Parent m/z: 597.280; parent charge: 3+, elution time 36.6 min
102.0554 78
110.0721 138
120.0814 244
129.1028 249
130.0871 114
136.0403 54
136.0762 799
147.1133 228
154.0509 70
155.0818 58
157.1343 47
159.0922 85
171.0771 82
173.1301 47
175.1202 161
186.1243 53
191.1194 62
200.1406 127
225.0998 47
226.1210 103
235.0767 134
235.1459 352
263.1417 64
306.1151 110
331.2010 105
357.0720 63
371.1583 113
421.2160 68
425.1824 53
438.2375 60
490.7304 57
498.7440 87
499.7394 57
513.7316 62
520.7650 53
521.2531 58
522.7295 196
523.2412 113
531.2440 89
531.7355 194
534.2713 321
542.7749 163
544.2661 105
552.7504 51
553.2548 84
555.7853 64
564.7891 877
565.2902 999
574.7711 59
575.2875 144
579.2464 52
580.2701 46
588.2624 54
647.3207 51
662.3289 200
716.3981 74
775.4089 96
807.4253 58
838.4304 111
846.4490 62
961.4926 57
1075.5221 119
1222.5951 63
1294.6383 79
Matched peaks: 147.1133 y(1)+ +K; 438.2375 y(3)+ +QY; 575.2875 y(4)+ +H; 662.3289 y(5)+ +S; 775.4089 y(6)+ +L; 846.4490 y(7)+ +A; 961.4926 y(8)+ +N[Deamidated]; 1075.5221 y(9)+ +N; 1222.5951 y(10)+ +F; 647.3207 y(11)++ +A; 263.1417 b(2)+ +VY; 129.1028 y(1)-H2O+; 130.0871 y(1)-NH3+; 421.2160 y(3)-NH3+; 235.1459 a(2)+; 306.1151 int. SM[Oxidation]A; 110.0721 imm H; 120.0814 imm F; 136.0762 imm Y
Rank 1: VYSM[Oxidation]AFNN[Deamidated]ALSHQYK
ID confidence: more likely than not
Other candidates: VYSM[Oxidation]AFN[Deamidated]NALSHQYK (less likely)
From protein: Large ribosomal subunit protein uL4m (YML6, P51998)
Residues: 147-161
Organism: Saccharomyces cerevisiae

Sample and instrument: The sample was taken from Saccharomyces cerevisiae. The sample: material: mitochondria; genotype: fmp40 deletion; method: Orbitrap Exploris 480, DDA positive mode. Proteins were cut into peptides with trypsin. Ion dissociation was performed by HCD.